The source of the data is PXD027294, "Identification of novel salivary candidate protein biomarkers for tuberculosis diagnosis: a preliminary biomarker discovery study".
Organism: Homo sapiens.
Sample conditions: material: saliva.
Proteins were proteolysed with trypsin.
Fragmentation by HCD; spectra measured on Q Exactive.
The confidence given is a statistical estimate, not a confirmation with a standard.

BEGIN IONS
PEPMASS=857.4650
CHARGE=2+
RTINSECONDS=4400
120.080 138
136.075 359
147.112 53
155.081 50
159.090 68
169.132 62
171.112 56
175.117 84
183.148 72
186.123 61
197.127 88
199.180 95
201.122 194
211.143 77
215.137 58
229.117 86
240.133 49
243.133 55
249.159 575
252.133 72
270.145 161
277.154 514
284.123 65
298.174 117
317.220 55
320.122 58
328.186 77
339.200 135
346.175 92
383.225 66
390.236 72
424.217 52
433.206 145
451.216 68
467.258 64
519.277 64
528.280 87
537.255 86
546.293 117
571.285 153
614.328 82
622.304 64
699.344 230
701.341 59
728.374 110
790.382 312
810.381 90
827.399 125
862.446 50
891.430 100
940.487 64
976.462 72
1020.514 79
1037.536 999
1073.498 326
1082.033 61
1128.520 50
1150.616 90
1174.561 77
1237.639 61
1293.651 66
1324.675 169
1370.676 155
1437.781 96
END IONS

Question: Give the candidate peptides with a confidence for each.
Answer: YLISSIPLQGAFNYK, very high, 99%

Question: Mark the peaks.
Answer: 120.080: immonium F | 136.075: immonium Y | 147.112: y1 | 183.148: int(IP-CO) | 201.122: int(IS) | 211.143: int(IP) | 249.159: a2 | 277.154: b2 | 298.174: int(SIP) | 339.200: int(PLQ) | 390.236: b3 | 424.217: y3 | 467.258: int(PLQGA) | 519.277: y9^2 | 546.293: b5-H2O | 571.285: y4 | 614.328: int(PLQGAF) | 699.344: y6 | 810.381: y7-NH3 | 827.399: y7 | 940.487: y8 | 1020.514: y9-NH3 | 1037.536: y9 | 1150.616: y10 | 1237.639: y11 | 1324.675: y12 | 1437.781: y13